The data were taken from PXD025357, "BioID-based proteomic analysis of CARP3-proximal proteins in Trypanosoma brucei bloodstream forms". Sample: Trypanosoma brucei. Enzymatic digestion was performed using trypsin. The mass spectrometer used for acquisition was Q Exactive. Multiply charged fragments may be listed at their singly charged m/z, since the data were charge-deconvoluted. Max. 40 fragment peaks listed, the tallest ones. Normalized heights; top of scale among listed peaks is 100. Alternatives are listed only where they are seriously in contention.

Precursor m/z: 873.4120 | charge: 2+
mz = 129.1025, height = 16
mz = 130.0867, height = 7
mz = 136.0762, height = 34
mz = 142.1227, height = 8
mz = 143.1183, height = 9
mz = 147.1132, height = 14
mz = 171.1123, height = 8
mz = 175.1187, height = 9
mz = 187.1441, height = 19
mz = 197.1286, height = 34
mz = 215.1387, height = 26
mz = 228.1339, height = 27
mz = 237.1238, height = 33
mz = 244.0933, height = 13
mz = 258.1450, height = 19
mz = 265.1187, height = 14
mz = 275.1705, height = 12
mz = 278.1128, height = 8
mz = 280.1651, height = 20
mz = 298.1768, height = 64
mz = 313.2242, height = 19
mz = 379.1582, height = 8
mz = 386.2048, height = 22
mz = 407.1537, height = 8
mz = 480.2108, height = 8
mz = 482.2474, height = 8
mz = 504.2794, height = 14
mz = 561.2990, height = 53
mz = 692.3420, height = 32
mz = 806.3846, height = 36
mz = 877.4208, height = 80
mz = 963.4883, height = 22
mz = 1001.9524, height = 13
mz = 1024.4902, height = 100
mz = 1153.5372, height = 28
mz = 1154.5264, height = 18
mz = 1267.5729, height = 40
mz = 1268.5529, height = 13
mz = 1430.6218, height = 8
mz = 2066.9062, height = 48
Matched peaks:
* 1024.4902 = y9
* 877.4208 = y8
* 298.1768 = b3-H2O
* 561.2990 = y5
* 1267.5729 = y11
* 806.3846 = y7
* 136.0762 = immonium Y
* 197.1286 = b2-H2O
* 237.1238 = int(TY-CO)
* 692.3420 = y6
* 1153.5372 = y10
* 215.1387 = b2
* 386.2048 = y3-NH3
* 258.1450 = y2-NH3
* 187.1441 = a2
* 129.1025 = y1-H2O
* 147.1132 = y1
* 265.1187 = int(TY)
* 504.2794 = y4
* 244.0933 = int(NE)
* 275.1705 = y2
* 480.2108 = int(TTYN)
* 278.1128 = int(YN)
* 1430.6218 = y12
* 407.1537 = int(YNE)
* 130.0867 = y1-NH3
Candidates, best first:
1. ITTYNEFANMGTQQK (0.99)
Mass error: +0.2 ppm | Protein match: Paraflagellar rod component, putative (Tb11.01.5100, Q382I7) | Measured neutral mass: 1744.809 Da | Residues whose order the peaks leave open: I1-T2, T12-Q13